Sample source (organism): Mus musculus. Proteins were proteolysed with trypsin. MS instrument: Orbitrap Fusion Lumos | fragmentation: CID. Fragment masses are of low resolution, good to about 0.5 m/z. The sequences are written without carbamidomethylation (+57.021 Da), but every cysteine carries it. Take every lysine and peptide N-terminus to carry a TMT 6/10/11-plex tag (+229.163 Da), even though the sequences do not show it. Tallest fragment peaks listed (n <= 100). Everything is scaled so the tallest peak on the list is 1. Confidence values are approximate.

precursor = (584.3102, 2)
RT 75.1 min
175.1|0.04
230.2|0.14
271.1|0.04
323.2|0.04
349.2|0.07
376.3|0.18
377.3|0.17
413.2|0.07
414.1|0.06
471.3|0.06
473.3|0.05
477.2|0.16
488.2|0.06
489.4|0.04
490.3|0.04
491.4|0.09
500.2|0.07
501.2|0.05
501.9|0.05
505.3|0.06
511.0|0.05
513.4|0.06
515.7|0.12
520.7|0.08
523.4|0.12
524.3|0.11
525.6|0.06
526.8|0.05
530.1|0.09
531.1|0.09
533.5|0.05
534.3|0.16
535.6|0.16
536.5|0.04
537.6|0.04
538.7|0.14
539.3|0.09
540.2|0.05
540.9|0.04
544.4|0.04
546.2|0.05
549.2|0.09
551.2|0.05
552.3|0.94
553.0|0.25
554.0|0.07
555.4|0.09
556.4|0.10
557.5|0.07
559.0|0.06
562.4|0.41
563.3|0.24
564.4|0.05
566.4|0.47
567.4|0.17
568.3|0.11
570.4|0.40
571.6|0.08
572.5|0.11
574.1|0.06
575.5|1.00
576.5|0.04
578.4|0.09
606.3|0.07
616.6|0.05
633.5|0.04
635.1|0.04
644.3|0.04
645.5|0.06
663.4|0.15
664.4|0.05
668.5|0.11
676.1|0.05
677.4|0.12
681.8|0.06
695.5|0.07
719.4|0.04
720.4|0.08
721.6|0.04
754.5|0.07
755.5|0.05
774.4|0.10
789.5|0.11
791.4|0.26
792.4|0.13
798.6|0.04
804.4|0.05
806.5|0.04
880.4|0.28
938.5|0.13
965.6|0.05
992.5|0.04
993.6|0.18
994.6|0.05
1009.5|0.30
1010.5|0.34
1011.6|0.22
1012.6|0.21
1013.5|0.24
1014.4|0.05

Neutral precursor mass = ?
1166.606 Da, which is the difference m/z − 1.00728 multiplied by 2.

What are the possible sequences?
FNATGCLR
Confidence: confident
Could also be: none found

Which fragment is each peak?
575.5 precursor-H2O^2+ | 562.4 b3 | 880.4 b6 | 791.4 y7 | 993.6 b7 | 377.3 b1 | 534.3 a3 | 663.4 b4 | 792.4 y7 iso1 | 677.4 y6 | 774.4 y7-NH3 | 491.4 b2 | 720.4 b5 | 606.3 y5 | 645.5 b4-H2O | 505.3 y4 | 473.3 b2-H2O | 994.6 b7 iso1 | 965.6 a7 | 664.4 b4 iso1 | 544.4 b3-H2O | 175.1 y1

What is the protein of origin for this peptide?
Plakophilin-1 (Pkp1, P97350), residues 405 to 412.

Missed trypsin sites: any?
Missed sites: 0.

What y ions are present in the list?
y1, y4, y5, y6 and y7.

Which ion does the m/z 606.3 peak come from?
m/z 606.3 is assigned as y5, that is, the last 5 residues (TGCLR), charge 1+.